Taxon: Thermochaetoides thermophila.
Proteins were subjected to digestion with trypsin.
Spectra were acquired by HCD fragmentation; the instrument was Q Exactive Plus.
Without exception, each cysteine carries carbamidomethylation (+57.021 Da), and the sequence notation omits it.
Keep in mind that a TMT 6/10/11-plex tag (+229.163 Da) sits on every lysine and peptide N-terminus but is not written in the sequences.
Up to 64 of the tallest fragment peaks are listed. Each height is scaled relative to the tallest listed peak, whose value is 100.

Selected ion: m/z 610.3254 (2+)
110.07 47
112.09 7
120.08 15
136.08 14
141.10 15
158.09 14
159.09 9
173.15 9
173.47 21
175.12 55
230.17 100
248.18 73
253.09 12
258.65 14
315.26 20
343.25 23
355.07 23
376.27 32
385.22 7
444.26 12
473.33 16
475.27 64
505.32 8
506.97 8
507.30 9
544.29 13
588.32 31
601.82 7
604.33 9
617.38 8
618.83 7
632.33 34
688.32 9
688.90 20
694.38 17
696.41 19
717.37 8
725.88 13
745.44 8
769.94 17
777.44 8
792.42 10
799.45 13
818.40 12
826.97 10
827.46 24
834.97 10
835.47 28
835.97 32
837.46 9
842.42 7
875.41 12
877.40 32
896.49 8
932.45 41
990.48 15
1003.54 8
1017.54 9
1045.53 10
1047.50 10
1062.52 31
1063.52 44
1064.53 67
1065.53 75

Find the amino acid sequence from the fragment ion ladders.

The 2+ precursor ion, m/z 610.3254, has neutral mass 1218.636 Da.

With water plus a proton (19.018) as the starting point, the y ladder from the C-terminus reads:
y1 175.12: +156.10 = R
y? 588.32: +413.20 = a stretch of undetermined residues
y? 717.37: +129.05 = E
y? 877.40: +160.03 = C(+57.02)
The whole peptide (MH+) lies 342.24 above the last y ion, matching L/I with the terminal +229.16

b series, reading in from the N-terminus, initial value a proton (1.007):
b1 343.25: +342.24 = L/I with the terminal +229.16
b3 632.33: +289.08 = a mass that would fit C(+57.02) + E
b4 818.40: +186.07 = W
b? 932.45: +114.05 = maybe N, or G + G
b? 1045.53: +113.08 = L/I
Spacing between the final b ion and MH+ minus water: 156.10 = R

So far the sequence reads LCEW[114.05 Da]LR, with masses in place of the unread parts. L = Leu or Ile.

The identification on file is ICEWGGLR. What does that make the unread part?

114.05 Da is GG, whose residues add up to 114.043.
The whole peptide comes to 1218.638 Da, against 1218.636 measured.

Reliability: almost certain
Interpreted peaks:
ion	m/z
R-NH3 immonium	112.09
y1-NH3	158.09
W immonium	159.09
y1	175.12
intact tag	230.17
a1	315.26
b1	343.25
y4-NH3	385.22
y5	588.32
a3	604.33
b3	632.33
y6	717.37
b4	818.40
y7	877.40
b6	932.45
a7	1017.54
b7	1045.53